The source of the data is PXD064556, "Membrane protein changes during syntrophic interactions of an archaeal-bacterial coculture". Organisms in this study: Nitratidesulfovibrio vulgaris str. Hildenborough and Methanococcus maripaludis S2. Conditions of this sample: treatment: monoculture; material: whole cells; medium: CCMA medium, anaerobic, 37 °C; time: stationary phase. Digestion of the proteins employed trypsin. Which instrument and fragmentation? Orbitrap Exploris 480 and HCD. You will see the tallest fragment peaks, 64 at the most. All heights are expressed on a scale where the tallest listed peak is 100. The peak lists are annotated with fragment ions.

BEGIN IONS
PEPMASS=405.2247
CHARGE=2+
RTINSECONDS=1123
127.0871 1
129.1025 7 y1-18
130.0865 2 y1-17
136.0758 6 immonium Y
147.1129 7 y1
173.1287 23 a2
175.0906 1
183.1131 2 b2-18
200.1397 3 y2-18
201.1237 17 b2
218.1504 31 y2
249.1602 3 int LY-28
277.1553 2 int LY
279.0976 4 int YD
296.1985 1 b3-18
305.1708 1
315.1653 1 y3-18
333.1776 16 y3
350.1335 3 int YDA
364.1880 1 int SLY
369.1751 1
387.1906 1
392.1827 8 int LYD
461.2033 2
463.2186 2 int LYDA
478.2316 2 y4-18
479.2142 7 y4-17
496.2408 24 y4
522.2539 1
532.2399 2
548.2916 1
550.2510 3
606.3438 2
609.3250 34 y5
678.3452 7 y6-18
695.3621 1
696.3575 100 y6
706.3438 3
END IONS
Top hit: ISLYDAK
P(correct): 0.99
Calculated monoisotopic mass: 808.4331 Da
Bond coverage: 6 of 6
From protein: Methyl-coenzyme M reductase subunit beta (mcrB, Q6LWZ9)
Protein positions: 8-14
Residues whose order the peaks leave open: none